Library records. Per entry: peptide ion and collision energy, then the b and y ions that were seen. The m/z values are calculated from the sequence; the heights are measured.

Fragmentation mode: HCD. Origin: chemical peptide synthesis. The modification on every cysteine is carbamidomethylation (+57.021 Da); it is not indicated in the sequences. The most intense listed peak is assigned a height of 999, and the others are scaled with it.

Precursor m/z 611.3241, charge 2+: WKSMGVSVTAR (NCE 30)
175.119 43 y1
246.156 5 y2
315.182 145 b2
347.204 16 y3
402.214 60 b3
446.272 10 y4
518.284 198 y10++
533.304 85 y5
632.373 36 y6
689.394 197 y7
820.435 179 y8
907.467 999 y9
1035.562 40 y10
1047.529 19 b10

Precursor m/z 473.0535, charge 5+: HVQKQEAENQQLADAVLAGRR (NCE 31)
130.085 43 y3+++
175.119 114 y1
237.135 83 b2
286.685 27 y5++
311.177 27 b5++
336.219 21 y6++
365.193 58 b3
371.738 281 y7++
375.698 26 b6++
411.217 78 b7++
429.251 339 y8++
464.770 999 y9++
475.738 146 b8++
521.312 492 y10++
532.760 129 b9++
596.789 118 b10++
597.299 75 b16+++
660.818 44 b11++
750.389 40 b6

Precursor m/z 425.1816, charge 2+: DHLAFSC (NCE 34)
179.048 999 y1
219.111 3 b4++
253.093 630 b2
266.081 250 y2
292.645 1 b5++
336.161 16 b6++
366.177 480 b3
413.149 4 y3
437.214 350 b4
584.283 69 b5
671.315 16 b6

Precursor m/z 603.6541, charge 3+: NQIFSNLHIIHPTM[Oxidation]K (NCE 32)
147.113 237 y1
243.109 999 b2
294.148 154 y2
356.193 205 b3
371.699 62 y6++
395.196 85 y3
492.249 417 y4
496.771 90 y8++
610.334 62 y10++
629.308 117 y5
653.850 262 y11++
727.385 677 y12++
742.392 201 y6
783.927 412 y13++
855.476 168 y7
992.535 136 y8

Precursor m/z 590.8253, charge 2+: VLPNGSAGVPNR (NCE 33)
175.119 66 y1
213.160 123 b2
289.162 16 y2
307.174 4 y6++
310.213 3 b3
386.215 651 y3
436.223 7 y9++
481.277 3 b5
484.749 999 y10++
541.291 68 y11++
542.305 496 y5
568.309 6 b6
613.342 394 y6
696.367 6 b8
700.374 200 y7
757.395 662 y8
795.436 3 b9
871.438 522 y9
968.491 651 y10
1081.575 4 y11